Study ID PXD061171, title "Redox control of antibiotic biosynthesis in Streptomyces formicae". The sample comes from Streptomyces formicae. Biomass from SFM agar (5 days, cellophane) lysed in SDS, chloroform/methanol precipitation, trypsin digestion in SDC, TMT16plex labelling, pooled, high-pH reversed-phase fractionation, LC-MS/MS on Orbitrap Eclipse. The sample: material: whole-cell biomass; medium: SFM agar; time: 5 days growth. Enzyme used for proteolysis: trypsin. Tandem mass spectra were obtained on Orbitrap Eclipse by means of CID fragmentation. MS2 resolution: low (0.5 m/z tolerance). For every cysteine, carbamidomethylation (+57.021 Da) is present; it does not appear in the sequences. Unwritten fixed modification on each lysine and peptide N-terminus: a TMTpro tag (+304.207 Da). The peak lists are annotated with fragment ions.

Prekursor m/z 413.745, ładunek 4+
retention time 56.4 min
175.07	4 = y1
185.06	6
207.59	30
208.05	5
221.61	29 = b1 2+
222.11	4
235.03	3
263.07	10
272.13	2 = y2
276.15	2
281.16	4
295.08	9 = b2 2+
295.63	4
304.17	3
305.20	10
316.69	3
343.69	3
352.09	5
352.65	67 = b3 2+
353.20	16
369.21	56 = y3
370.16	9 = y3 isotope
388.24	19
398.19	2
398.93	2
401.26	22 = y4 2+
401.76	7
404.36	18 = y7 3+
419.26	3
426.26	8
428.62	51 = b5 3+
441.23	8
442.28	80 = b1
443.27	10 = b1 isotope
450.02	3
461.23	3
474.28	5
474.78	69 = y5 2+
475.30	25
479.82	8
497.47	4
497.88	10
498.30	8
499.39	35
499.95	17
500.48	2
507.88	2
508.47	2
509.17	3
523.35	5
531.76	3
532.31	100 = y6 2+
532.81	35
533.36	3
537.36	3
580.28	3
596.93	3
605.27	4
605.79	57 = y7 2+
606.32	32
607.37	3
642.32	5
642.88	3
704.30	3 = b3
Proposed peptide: HFDFKPPR
Reliability: firm, 99%
PTMs: only the fixed ones
Molecular formula: C66[13C]14H120N16[15N]4O17
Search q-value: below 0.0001
From protein: Xylose isomerase (xylA, A0A291Q1V4)
Position in protein: 285-292